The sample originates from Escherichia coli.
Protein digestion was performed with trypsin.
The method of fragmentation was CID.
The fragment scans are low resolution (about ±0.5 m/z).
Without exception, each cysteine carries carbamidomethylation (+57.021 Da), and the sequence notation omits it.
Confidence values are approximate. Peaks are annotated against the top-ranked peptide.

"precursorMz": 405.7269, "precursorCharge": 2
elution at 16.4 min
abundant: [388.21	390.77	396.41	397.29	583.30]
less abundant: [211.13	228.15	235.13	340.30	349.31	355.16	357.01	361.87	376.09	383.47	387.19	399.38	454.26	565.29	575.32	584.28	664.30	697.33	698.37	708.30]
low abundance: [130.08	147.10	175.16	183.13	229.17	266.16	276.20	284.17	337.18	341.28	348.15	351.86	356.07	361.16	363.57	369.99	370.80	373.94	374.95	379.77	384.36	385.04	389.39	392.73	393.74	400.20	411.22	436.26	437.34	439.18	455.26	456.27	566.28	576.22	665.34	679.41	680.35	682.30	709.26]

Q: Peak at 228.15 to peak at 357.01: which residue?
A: It works out to 128.86, which fits glutamate (E) (residue mass 129.04).

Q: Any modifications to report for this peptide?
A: No, nothing to report.

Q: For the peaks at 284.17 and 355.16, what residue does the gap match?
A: Spacing 70.99 -> alanine (A), residue mass 71.04.

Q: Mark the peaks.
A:
m/z 147.10: y1 +K
m/z 284.17: y2 +H
m/z 355.16: y3 +A
m/z 454.26: y4 +V
m/z 583.30: y5 +E
m/z 697.33: y6 +N
m/z 349.31: y6++
m/z 228.15: b2 +LN
m/z 357.01: b3 +E
m/z 664.30: b6 +VAH
m/z 130.08: y1-NH3
m/z 266.16: y2-H2O
m/z 337.18: y3-H2O
m/z 436.26: y4-H2O
m/z 565.29: y5-H2O
m/z 679.41: y6-H2O
m/z 680.35: y6-NH3
m/z 211.13: b2-NH3
m/z 439.18: b4-NH3
m/z 396.41: p-H2O++
m/z 356.07: y3 isotope
m/z 455.26: y4 isotope
m/z 584.28: y5 isotope
m/z 665.34: b6 isotope
m/z 698.37: y6 isotope

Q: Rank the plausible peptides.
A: LNEVAHK - 99%

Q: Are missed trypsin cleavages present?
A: The peptide contains none.

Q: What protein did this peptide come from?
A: Phosphodiesterase YfcE (yfcE, P67097), residues 60 to 66 (other genes whose proteins hold it: 1).